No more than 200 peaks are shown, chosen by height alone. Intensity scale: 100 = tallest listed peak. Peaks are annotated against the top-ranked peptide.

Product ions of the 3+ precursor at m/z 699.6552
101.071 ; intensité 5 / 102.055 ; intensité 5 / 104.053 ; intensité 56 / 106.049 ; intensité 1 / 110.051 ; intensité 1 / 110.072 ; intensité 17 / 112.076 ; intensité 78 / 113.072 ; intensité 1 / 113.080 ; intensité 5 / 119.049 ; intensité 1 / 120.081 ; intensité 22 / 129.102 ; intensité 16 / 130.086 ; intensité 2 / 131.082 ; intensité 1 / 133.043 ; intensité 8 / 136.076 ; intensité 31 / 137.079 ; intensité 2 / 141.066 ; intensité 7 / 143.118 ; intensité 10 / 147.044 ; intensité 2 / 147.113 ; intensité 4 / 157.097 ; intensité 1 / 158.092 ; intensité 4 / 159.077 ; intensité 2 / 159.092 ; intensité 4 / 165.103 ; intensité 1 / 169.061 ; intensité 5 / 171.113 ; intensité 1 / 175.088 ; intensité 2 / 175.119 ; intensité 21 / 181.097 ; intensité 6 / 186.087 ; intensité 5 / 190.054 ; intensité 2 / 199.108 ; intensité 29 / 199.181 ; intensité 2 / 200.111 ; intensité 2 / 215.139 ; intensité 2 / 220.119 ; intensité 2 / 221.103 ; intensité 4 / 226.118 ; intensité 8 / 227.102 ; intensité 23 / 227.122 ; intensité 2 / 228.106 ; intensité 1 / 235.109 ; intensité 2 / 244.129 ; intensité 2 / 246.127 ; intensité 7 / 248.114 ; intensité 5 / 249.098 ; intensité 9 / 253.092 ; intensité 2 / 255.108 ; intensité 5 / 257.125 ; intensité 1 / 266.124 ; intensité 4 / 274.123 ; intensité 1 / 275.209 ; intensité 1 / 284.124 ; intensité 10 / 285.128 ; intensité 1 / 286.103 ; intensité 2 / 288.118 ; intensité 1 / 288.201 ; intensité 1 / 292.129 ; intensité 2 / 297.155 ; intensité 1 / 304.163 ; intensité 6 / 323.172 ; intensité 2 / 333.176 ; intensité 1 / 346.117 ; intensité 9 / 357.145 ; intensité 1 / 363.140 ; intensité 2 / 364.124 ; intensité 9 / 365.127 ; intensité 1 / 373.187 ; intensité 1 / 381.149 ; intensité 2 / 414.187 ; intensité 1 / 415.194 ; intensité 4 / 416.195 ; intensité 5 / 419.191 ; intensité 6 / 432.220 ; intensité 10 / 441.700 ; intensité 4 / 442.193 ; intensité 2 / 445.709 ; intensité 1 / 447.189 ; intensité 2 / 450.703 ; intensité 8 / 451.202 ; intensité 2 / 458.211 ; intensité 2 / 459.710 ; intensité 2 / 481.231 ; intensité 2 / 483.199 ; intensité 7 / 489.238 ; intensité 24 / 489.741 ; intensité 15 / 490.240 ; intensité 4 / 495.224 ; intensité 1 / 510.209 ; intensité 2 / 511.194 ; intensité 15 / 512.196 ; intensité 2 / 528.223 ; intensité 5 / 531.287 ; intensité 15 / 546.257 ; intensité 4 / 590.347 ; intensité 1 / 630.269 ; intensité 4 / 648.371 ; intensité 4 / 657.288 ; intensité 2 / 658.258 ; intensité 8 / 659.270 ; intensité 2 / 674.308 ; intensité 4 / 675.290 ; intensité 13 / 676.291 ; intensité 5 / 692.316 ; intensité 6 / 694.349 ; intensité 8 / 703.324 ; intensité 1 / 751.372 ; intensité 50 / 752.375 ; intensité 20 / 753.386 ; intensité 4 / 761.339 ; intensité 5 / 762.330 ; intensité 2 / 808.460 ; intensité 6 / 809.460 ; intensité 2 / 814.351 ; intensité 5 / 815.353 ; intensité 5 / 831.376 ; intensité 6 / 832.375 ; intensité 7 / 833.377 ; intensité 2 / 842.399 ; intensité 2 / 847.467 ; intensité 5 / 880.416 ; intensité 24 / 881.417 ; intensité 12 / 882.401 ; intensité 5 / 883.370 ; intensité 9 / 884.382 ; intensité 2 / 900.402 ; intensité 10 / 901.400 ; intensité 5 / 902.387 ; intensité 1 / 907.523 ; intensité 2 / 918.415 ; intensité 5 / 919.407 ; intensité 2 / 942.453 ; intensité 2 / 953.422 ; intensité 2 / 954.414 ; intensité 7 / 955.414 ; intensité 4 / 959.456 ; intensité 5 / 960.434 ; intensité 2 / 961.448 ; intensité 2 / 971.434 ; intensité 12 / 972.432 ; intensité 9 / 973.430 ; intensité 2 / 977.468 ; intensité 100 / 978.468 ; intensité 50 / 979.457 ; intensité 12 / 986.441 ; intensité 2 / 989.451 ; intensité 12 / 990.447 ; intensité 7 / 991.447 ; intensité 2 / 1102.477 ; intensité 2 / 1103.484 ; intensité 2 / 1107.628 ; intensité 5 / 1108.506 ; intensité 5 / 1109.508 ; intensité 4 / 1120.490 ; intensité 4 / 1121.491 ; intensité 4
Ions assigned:
175.12 y1+
304.16 y2+
432.22 y3+
531.29 y4+
694.35 y5+
751.37 y6+
880.42 y7+
977.47 y8+
489.24 y8++
1108.51 y9+
266.12 b2+
381.15 b3+
528.22 b4+
675.29 b5+
831.38 b6+
416.20 b6++
918.42 b7+
459.71 b7++
989.45 b8+
495.22 b8++
1120.49 b9+
158.09 y1-NH3+
415.19 y3-NH3+
959.46 y8-H2O+
960.43 y8-NH3+
703.32 y12-NH3++
248.11 b2-H2O+
249.10 b2-NH3+
363.14 b3-H2O+
364.12 b3-NH3+
510.21 b4-H2O+
511.19 b4-NH3+
657.29 b5-H2O+
658.26 b5-NH3+
814.35 b6-NH3+
900.40 b7-H2O+
450.70 b7-H2O++
971.43 b8-H2O+
1102.48 b9-H2O+
953.42 b16-NH3++
101.07 a1+
961.45 a8+
131.08 SA-CO internal
141.07 SA-H2O internal
159.08 SA internal
199.11 PE-CO internal
226.12 K(+27.99)S-H2O internal
227.10 PE internal
244.13 K(+27.99)S internal
253.09 HD internal
284.12 PEG internal
447.19 PEGY internal
546.26 PEGYV internal
102.06 immonium E
104.05 immonium M
110.07 immonium H
120.08 immonium F
136.08 immonium Y
137.08 immonium Y isotope
200.11 PE-CO internal isotope
227.12 K(+27.99)S-H2O internal isotope
228.11 PE internal isotope
285.13 PEG internal isotope
365.13 b3-NH3+ isotope
451.20 b7-H2O++ isotope
489.74 y8++ isotope
490.24 y8++ 2nd isotope
512.20 b4-NH3+ isotope
676.29 b5+ isotope
752.38 y6+ isotope
815.35 b6-NH3+ isotope
832.38 b6+ isotope
833.38 b6+ 2nd isotope
881.42 y7+ isotope
901.40 b7-H2O+ isotope
972.43 b8-H2O+ isotope
973.43 b8-H2O+ 2nd isotope
978.47 y8+ isotope
990.45 b8+ isotope
991.45 b8+ 2nd isotope
1103.48 b9-H2O+ isotope
1109.51 y9+ isotope
1121.49 b9+ isotope
Ranking:
- QHDFFK(+27.99)SAMPEGYVQER (very likely, 90%)
Modified residues: formylation on K6; Elemental formula: C93H133N25O29S; Mass error: +0.8 ppm; Bonds covered: 15 of 16; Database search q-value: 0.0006; From protein: Green fluorescent protein (GFP, P42212); Residues: 80-96; Organism: Aequorea victoria; Measured neutral mass: 2095.944 Da; Stretches of unproven order: Q1-H2

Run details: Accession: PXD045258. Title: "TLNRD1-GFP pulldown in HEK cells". This sample is of Homo sapiens origin. Sample details: strain: HEK293T; material: cell lysate; genotype: transient expression of GFP; treatment: GFP bait (control); medium: DMEM with 10% fetal bovine serum; extract: GFP-Trap pulldown. Protease: trypsin. The peptide ions were fragmented by HCD; the mass spectrometer was Orbitrap Fusion Lumos.